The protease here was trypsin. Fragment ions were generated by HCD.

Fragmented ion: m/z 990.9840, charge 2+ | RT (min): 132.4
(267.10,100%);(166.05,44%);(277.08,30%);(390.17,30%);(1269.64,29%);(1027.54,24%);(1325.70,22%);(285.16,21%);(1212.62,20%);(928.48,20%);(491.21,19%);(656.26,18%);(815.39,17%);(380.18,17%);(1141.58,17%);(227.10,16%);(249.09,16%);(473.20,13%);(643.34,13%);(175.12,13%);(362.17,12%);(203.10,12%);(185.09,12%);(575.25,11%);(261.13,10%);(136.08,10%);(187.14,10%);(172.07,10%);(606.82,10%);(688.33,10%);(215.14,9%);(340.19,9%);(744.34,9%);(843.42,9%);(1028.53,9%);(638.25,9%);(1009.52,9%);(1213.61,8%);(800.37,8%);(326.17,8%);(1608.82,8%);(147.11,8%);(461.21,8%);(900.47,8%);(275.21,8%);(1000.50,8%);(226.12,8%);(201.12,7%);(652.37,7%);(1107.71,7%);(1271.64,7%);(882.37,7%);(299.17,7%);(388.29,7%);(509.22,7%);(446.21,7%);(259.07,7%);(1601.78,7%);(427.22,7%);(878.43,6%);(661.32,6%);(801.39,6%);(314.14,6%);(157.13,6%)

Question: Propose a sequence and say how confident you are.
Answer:
1. ALKTNDGDIVNAIM[Oxidation]ELTM[Oxidation] 0.99

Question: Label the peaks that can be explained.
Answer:
m/z 157.13: a2
m/z 166.05: y1
m/z 187.14: int LT-28
m/z 203.10: y2-64
m/z 215.14: int LT
m/z 249.09: y2-18
m/z 259.07: int M[Oxidation]E-18
m/z 261.13: int IM[Oxidation]
m/z 267.10: y2
m/z 277.08: int M[Oxidation]E
m/z 285.16: int VNA
m/z 299.17: int NAI
m/z 362.17: y3-18
m/z 380.18: y3
m/z 390.17: int IM[Oxidation]E
m/z 446.21: int NAIM[Oxidation]
m/z 461.21: int AIM[Oxidation]E
m/z 491.21: y4-18
m/z 509.22: y4
m/z 606.82: b12^2+
m/z 638.25: y5-18
m/z 643.34: b6
m/z 656.26: y5
m/z 801.39: b15^2+
m/z 815.39: b8
m/z 1009.52: b10-18
m/z 1027.54: b10
m/z 1141.58: b11
m/z 1212.62: b12
m/z 1325.70: b13
m/z 1601.78: b15

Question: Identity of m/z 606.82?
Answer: m/z 606.82 is b12^2+: the first 12 residues (ALKTNDGDIVNA), charge 2+.